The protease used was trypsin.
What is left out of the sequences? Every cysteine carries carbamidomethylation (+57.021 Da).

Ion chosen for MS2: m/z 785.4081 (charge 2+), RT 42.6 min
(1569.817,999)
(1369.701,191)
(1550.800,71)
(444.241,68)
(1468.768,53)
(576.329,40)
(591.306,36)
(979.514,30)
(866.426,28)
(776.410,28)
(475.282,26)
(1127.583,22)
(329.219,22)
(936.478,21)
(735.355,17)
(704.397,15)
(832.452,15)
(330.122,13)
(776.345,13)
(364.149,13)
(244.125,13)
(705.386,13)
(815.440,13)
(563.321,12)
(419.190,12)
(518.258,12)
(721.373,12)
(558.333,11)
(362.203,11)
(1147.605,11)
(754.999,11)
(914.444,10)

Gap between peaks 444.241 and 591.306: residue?
The peaks are 147.065 apart, matching phenylalanine (F) with residue mass 147.068.

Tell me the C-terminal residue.
It is lysine (K).

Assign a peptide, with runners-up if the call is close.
{"TVKDFFQQTLSQK": "99%"}

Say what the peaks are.
362.203 y3 | 475.282 y4 | 576.329 y5 | 704.397 y6 | 832.452 y7 | 979.514 y8 | 1369.701 y11 | 1468.768 y12 | 329.219 b3 | 444.241 b4 | 591.306 b5 | 866.426 b7 | 558.333 y5-H2O | 815.440 y7-NH3 | 776.410 parent-H2O++ | 1569.817 parent